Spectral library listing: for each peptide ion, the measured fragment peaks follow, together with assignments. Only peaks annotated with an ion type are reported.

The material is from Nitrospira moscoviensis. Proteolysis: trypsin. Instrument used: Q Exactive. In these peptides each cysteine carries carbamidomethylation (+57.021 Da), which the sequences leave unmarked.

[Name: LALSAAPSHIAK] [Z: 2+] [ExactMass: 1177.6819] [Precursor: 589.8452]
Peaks
84.081 [0.068] immonium K-NH3
86.097 [1.000] immonium L/I
110.071 [0.127] immonium H
129.102 [0.171] y1-H2O
130.086 [0.096] y1-NH3
147.112 [0.241] y1
157.133 [0.376] a2
185.128 [0.656] b2
201.123 [0.137] y2-NH3
218.149 [0.047] y2
251.149 [0.085] internal HI
254.148 [0.225] internal ALS-H2O
272.159 [0.089] internal ALS
298.210 [0.045] b3
304.138 [0.048] internal PSH-H2O
322.149 [0.110] internal PSH
343.195 [0.052] internal ALSA
397.726 [0.042] y8++
435.232 [0.082] internal PSHI
468.288 [0.073] y4
506.268 [0.118] internal PSHIA
652.372 [0.447] y6
723.413 [0.194] y7
794.444 [0.142] y8
881.486 [0.242] y9
//
Confidence: 0.99